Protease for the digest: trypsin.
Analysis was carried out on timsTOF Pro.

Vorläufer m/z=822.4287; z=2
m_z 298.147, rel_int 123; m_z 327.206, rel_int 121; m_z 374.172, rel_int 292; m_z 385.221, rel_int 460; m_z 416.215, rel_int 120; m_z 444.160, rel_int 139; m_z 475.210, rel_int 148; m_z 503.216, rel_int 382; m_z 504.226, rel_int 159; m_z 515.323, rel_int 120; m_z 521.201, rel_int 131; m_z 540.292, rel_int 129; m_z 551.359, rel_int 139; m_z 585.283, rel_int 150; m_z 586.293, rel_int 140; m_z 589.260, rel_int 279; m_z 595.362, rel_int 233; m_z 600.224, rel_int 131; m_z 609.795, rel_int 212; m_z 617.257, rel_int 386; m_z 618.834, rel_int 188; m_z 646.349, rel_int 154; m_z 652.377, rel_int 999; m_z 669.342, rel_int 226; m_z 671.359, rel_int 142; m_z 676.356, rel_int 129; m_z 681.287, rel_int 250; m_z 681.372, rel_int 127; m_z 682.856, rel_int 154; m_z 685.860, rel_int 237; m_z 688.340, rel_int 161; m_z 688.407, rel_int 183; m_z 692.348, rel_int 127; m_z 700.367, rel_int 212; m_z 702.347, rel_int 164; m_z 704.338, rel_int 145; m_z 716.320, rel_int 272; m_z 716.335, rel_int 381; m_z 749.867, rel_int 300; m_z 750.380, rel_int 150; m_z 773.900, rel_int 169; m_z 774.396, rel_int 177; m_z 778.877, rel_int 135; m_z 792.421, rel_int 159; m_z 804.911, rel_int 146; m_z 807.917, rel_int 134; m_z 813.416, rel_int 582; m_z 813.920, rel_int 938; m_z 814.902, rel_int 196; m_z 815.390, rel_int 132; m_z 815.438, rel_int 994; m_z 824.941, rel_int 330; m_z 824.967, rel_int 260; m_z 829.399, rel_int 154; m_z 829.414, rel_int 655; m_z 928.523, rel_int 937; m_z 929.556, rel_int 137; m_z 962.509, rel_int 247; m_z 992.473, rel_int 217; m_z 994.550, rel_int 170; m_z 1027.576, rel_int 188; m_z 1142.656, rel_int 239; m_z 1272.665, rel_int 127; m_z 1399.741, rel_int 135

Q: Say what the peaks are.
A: {"NVL internal": 327.21, "b3": 374.17, "y3": 385.22, "b4": 503.22, "a5": 589.26, "y5": 595.36, "b5-NH3": 600.22, "b5": 617.26, "y6": 652.38, "y12++": 700.37, "b6": 716.32, "y13++": 773.90, "y13++ M+1": 774.40, "p-H2O++": 813.42, "p-NH3++": 813.92, "y7": 815.44, "b7": 829.41, "y8": 928.52, "b8": 992.47, "y9": 1027.58, "y12": 1399.74}

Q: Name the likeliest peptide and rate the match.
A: PFEENVLYGPLHTK (confidence 0.99)

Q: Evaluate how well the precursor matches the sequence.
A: Error in ppm: +4.5 (calculated m/z 822.4250).

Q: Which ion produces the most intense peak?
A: It is y6 at m/z 652.377: the last 6 residues (GPLHTK), charge 1+.